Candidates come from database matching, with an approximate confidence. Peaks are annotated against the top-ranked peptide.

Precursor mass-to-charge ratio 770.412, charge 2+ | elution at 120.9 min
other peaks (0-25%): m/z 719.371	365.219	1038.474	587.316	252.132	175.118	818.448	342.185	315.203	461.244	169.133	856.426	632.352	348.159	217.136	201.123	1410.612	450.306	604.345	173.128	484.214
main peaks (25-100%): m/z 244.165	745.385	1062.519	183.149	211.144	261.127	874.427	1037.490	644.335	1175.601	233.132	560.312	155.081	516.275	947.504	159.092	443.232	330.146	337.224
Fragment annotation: 175.118 is y1 | 632.352 is y5 | 818.448 is y7 | 947.504 is y8 | 1062.519 is y9 | 1175.601 is y10 | 155.081 is b2 | 252.132 is b3 | 365.219 is b4 | 337.224 is a4 | 159.092 is imm. W
Assignment: PGPLLDESVASIWR (confidence 99%)
Formula: C70H110N18O21 | Calculated monoisotopic mass: 1538.8093 Da | Intensity explained: 26% | Bond coverage: 8 of 13 | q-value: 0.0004 | From protein: Bifunctional chorismate mutase/prephenate dehydratase (pheA, Q1LQH4) | Position in protein: 93-106 | Protein's organism: Cupriavidus metallidurans

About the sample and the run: Species of origin: Cupriavidus metallidurans CH34. Conditions of this sample: medium: Tris-buffered mineral salt medium with sodium gluconate. Protease for the digest: trypsin. Recorded with HCD fragmentation (instrument: Orbitrap Exploris 480).